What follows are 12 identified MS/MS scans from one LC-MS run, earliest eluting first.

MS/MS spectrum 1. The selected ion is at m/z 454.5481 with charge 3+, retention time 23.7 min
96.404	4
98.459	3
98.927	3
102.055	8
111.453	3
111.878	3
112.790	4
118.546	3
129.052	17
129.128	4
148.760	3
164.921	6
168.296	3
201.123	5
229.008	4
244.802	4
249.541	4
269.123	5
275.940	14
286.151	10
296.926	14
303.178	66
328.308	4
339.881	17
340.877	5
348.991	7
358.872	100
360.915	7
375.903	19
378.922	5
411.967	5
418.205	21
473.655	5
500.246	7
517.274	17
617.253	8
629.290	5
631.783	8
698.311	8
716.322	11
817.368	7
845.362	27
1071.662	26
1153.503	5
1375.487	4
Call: VERDESEVDQR, 99%
Error: +0.4 ppm
Backbone bonds with an ion: 7 of 10
Interpreted peaks:
  102.055 imm E
  201.123 a(2)
  286.151 y(2)-NH3
  303.178 y(2)
  418.205 y(3)
  500.246 b(4)
  517.274 y(4)
  629.290 b(5)
  631.783 y(10)²⁺
  698.311 b(6)-H2O
  716.322 b(6)
  817.368 a(7)
  845.362 b(7)

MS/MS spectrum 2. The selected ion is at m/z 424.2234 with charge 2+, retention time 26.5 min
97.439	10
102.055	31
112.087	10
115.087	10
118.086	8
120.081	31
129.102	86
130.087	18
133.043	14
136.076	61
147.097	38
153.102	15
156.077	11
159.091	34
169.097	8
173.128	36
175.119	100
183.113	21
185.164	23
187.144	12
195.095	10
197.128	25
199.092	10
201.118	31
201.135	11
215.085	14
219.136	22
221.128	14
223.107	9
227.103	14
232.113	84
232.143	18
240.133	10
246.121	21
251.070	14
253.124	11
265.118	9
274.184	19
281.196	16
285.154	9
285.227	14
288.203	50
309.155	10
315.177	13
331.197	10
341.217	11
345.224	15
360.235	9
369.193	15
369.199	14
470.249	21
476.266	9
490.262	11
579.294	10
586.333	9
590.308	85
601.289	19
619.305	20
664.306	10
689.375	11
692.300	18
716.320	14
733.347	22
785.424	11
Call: LNESDIR at M+1, 85%; TGVRSDGR, 10%
Backbone bonds with an ion: 5 of 6
Interpreted peaks, taking the likeliest candidate:
  102.055 imm E
  112.087 imm R-NH3
  175.119 y(1)
  288.203 y(2)
  490.262 y(4)
  601.289 y(5)-H2O
  619.305 y(5)
  716.320 y(6)-NH3
  733.347 y(6)
Probably mixed in: C[Carbamidomethyl]VNMVAR (2+, m/z 425.21): y(3) 345.224, y(4) 476.266, y(5) 590.308, y(6) 689.375

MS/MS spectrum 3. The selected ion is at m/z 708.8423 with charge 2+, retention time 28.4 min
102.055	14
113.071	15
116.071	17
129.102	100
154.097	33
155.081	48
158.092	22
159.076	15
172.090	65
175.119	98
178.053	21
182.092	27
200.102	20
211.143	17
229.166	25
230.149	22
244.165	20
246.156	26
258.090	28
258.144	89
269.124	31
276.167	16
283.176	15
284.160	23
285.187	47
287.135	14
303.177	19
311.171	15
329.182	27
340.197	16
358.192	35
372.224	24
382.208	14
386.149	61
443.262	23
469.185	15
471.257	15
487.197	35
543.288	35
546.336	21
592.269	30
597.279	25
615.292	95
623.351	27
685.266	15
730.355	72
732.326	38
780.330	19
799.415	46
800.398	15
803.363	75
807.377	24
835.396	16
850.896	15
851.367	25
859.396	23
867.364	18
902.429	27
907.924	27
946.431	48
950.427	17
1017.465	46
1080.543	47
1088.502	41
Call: SGIAAASEPC[Carbamidomethyl]QTKP, 99%
Error: -1.0 ppm
Backbone bonds with an ion: 8 of 13
Interpreted peaks:
  102.055 imm E
  116.071 y(1)
  230.149 a(3)
  244.165 y(2)
  258.144 b(3)
  311.171 b(4)-H2O
  329.182 b(4)
  382.208 b(5)-H2O
  386.149 int. PC[Carbamidomethyl]Q
  443.262 a(6)
  471.257 b(6)
  487.197 int. PC[Carbamidomethyl]QT
  615.292 y(5)-H2O
  730.355 y(6)
  859.396 y(7)
  946.431 y(8)
  1017.465 y(9)
  1088.502 y(10)

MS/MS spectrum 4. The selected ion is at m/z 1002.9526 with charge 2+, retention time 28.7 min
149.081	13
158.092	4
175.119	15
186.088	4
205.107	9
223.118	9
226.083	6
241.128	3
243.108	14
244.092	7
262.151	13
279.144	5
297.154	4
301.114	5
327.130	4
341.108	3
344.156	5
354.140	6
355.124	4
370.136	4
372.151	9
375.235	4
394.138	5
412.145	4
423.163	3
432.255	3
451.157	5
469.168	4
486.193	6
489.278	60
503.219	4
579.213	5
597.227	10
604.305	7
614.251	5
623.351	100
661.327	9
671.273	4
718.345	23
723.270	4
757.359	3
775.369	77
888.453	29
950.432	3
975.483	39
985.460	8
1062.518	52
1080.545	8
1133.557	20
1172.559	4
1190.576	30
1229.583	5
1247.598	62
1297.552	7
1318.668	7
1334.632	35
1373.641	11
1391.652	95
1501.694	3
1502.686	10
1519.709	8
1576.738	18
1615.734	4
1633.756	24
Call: AGNEGGQGSGGASSLGGGDGGLSR, 99%
Error: +0.7 ppm
Backbone bonds with an ion: 21 of 23
Interpreted peaks:
  158.092 y(1)-NH3
  175.119 y(1)
  186.088 int. GQ
  226.083 b(3)-NH3
  243.108 b(3)
  244.092 int. NE
  262.151 y(2)
  301.114 int. GNE
  344.156 a(4)
  354.140 b(4)-H2O
  355.124 b(4)-NH3
  372.151 b(4)
  375.235 y(3)
  412.145 b(5)-NH3
  432.255 y(4)
  469.168 b(6)-NH3
  486.193 b(6)
  489.278 y(5)
  597.227 b(7)-NH3
  604.305 y(6)
  614.251 b(7)
  661.327 y(7)
  671.273 b(8)
  718.345 y(8)
  757.359 y(9)-H2O
  775.369 y(9)
  888.453 y(10)
  975.483 y(11)
  1062.518 y(12)
  1133.557 y(13)
  1172.559 y(14)-H2O
  1190.576 y(14)
  1229.583 y(15)-H2O
  1247.598 y(15)
  1334.632 y(16)
  1373.641 y(17)-H2O
  1391.652 y(17)
  1501.694 y(18)-H2O
  1502.686 y(18)-NH3
  1519.709 y(18)
  1576.738 y(19)
  1615.734 y(20)-H2O
  1633.756 y(20)

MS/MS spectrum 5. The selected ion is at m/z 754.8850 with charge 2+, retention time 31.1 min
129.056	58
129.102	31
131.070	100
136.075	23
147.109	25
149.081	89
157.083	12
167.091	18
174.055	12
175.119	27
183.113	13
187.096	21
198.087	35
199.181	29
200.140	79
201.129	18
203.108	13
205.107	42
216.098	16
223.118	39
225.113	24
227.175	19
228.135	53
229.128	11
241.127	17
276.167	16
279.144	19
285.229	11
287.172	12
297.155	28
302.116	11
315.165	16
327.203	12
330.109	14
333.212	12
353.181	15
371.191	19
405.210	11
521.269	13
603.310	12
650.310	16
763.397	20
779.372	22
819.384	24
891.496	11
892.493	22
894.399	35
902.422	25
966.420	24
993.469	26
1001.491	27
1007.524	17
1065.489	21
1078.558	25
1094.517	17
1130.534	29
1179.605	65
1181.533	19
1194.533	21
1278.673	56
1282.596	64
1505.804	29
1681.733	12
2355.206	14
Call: ILTSTVDMKDETR, 99%
Error: +0.2 ppm
Backbone bonds with an ion: 8 of 12
Interpreted peaks:
  175.119 y(1)
  199.181 a(2)
  227.175 b(2)
  276.167 y(2)
  405.210 y(3)
  779.372 y(6)
  894.399 y(7)
  993.469 y(8)
  1094.517 y(9)
  1282.596 y(11)

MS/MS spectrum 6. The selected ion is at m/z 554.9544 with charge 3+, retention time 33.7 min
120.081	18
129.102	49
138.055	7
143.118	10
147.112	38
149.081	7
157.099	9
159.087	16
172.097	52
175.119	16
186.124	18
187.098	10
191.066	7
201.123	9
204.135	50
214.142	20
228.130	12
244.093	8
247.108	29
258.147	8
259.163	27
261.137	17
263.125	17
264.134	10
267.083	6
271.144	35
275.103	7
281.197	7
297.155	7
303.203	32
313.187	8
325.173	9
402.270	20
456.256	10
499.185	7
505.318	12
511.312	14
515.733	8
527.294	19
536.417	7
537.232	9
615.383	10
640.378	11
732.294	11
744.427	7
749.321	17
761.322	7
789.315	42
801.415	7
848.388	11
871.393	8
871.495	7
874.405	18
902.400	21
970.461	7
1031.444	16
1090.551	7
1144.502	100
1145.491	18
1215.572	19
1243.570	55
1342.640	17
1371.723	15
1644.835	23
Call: QYGDREGIENVVVGK, 99%
Error: +2.4 ppm
Backbone bonds with an ion: 8 of 14
Interpreted peaks:
  129.102 y(1)-H2O
  147.112 y(1)
  186.124 y(2)-H2O
  204.135 y(2)
  244.093 int. EN
  264.134 a(2)
  275.103 b(2)-NH3
  303.203 y(3)
  313.187 int. NVV
  402.270 y(4)
  456.256 int. REGI
  515.733 b(9)-H2O²⁺
  615.383 y(6)
  732.294 b(6)-NH3
  744.427 y(7)
  749.321 b(6)
  789.315 b(7)-NH3
  902.400 b(8)-NH3
  1031.444 b(9)-NH3
  1144.502 b(10)-H2O
  1145.491 b(10)-NH3
  1243.570 b(11)-H2O
  1342.640 b(12)-H2O
  1371.723 y(13)

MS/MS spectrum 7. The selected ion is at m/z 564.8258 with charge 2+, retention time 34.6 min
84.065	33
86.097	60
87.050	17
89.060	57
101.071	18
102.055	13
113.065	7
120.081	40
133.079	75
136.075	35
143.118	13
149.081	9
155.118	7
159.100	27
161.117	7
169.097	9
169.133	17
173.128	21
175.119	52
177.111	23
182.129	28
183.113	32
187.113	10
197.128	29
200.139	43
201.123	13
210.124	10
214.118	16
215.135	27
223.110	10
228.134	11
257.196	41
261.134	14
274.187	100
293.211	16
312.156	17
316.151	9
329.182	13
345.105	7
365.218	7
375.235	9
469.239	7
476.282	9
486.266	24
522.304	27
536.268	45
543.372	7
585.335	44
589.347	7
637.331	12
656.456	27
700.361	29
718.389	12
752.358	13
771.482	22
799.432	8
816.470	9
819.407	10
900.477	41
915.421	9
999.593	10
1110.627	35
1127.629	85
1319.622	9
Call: EIDDLIVRR, 90%
Error: +6.4 ppm
Backbone bonds with an ion: 5 of 8
Interpreted peaks:
  86.097 imm L/I
  102.055 a(1)
  175.119 y(1)
  543.372 y(4)
  656.456 y(5)
  771.482 y(6)
  999.593 y(8)
Probably mixed in: QVTVDVPDVR (2+, m/z 564.31): b(2) 228.134, y(2) 274.187, b(3) 329.182, y(4) 486.266, y(5) 585.335, y(6) 700.361, y(7) 799.432, y(8) 900.477

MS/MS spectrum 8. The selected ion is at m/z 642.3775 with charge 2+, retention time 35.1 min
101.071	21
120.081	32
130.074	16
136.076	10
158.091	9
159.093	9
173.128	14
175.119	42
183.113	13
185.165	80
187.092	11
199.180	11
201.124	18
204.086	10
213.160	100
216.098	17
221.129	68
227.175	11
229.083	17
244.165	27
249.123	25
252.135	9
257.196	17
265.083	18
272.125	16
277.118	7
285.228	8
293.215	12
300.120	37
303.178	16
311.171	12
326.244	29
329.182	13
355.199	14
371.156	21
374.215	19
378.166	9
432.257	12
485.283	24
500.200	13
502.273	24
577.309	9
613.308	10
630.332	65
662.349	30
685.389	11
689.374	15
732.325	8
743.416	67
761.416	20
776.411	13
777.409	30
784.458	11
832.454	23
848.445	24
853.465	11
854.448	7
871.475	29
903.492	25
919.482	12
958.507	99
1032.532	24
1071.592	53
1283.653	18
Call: VLLSQIQQAGAR, 99%
Error: +3.7 ppm
Backbone bonds with an ion: 9 of 11
Interpreted peaks:
  101.071 imm Q
  158.091 y(1)-NH3
  173.128 int. LS-CO
  175.119 y(1)
  183.113 int. LS-H2O
  185.165 a(2)
  199.180 int. LL-CO
  201.124 int. LS
  213.160 b(2)
  216.098 int. SQ
  227.175 int. LL
  303.178 y(3)
  311.171 int. LSQ-H2O
  326.244 b(3)
  329.182 int. LSQ
  374.215 y(4)
  502.273 y(5)
  613.308 y(6)-NH3
  630.332 y(6)
  743.416 y(7)
  854.448 y(8)-NH3
  871.475 y(8)
  958.507 y(9)
  1071.592 y(10)

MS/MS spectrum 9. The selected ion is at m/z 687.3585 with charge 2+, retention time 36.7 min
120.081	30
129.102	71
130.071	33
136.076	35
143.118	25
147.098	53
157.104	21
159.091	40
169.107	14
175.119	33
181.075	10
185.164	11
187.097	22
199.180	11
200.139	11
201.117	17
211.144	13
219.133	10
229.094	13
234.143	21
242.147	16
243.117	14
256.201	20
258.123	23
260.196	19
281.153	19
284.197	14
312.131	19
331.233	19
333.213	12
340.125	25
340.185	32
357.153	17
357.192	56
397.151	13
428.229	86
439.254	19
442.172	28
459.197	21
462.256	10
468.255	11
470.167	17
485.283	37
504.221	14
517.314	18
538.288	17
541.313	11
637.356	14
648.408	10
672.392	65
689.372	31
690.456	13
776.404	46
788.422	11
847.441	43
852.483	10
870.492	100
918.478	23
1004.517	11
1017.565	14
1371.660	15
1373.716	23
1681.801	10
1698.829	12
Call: AGNNFPTPLEVSK, 99%
Error: +2.7 ppm
Backbone bonds with an ion: 6 of 12
Interpreted peaks:
  120.081 imm F
  129.102 y(1)-H2O
  234.143 y(2)
  333.213 y(3)
  340.125 b(4)-NH3
  340.185 int. PLE
  357.153 b(4)
  439.254 int. PLEV
  462.256 y(4)
  504.221 b(5)
  538.288 int. PTPLE
  637.356 int. PTPLEV
  672.392 y(6)
  852.483 y(8)-H2O
  870.492 y(8)
  1017.565 y(9)

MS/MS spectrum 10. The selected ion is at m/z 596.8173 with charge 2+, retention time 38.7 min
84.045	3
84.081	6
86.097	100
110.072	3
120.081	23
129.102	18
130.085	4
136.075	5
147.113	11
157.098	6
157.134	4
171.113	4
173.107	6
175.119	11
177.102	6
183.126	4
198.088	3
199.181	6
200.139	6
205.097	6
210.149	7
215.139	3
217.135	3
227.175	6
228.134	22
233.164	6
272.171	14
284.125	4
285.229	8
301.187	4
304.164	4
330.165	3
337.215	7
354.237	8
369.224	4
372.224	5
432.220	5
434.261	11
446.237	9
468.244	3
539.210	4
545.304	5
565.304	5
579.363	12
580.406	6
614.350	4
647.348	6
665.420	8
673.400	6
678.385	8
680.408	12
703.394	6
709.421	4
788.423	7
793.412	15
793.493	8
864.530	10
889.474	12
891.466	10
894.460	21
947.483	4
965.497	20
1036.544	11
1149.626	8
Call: GGIATDLMTSVK, 99%
Error: +2.6 ppm
Backbone bonds with an ion: 7 of 11
Interpreted peaks:
  84.081 imm K-NH3
  86.097 imm L/I
  129.102 y(1)-H2O
  130.085 y(1)-NH3
  147.113 y(1)
  200.139 a(3)
  228.134 b(3)
  330.165 int. TDL
  434.261 y(4)
  565.304 y(5)
  678.385 y(6)
  793.412 y(7)
  894.460 y(8)
  947.483 y(9)-H2O
  965.497 y(9)

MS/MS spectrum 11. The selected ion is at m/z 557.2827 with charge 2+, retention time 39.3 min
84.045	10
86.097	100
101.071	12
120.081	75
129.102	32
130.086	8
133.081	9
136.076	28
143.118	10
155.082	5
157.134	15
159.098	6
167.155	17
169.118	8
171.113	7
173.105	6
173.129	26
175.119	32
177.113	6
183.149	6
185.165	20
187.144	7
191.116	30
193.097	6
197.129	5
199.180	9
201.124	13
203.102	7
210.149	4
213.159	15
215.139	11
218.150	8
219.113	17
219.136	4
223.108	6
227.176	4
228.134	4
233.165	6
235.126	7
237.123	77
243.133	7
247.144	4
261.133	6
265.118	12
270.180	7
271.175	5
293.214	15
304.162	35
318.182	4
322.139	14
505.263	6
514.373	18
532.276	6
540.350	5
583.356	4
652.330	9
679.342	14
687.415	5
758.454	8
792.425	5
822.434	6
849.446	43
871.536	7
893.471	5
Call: TYGLFLDER, 99%
Error: +0.6 ppm
Backbone bonds with an ion: 6 of 8
Interpreted peaks:
  84.045 imm E-H2O
  86.097 imm L/I
  120.081 imm F
  136.076 imm Y
  143.118 int. GL-CO
  171.113 int. GL
  175.119 y(1)
  237.123 a(2)
  265.118 b(2)
  304.162 y(2)
  318.182 int. GLF
  322.139 b(3)
  532.276 y(4)
  679.342 y(5)
  792.425 y(6)
  849.446 y(7)

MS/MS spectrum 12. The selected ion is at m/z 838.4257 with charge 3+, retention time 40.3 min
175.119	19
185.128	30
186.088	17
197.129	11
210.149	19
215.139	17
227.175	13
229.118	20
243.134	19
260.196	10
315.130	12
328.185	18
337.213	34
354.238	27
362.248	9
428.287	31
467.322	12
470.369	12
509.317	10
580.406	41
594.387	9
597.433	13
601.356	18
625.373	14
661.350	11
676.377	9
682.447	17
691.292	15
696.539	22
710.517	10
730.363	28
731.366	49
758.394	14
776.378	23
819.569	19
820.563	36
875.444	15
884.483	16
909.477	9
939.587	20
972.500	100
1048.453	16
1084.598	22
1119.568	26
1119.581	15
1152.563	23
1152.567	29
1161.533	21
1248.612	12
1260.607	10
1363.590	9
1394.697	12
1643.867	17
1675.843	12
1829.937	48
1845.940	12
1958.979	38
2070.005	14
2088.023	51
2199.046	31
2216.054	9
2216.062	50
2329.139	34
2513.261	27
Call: ISGLTHQATNELEFPVDENGTLK, 90%
Error: +4.3 ppm
Backbone bonds with an ion: 9 of 22
Interpreted peaks:
  260.196 y(2)
  661.350 y(6)
  776.378 y(7)
  875.444 y(8)
  909.477 b(9)
  972.500 y(9)
  1119.568 y(10)
  1152.563 b(11)
  1248.612 y(11)
  1394.697 b(13)
  2513.261 p

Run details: Protonema extracts; anti-GFP (GFP-Trap) immunoprecipitation of Citrine-tagged AARE; SDS-PAGE band excision or on-bead trypsin digestion, C18 StageTips; nanoLC-MS/MS on Orbitrap Q Exactive Plus; Mascot and MaxQuant label-free quantification. Digestion was done with trypsin.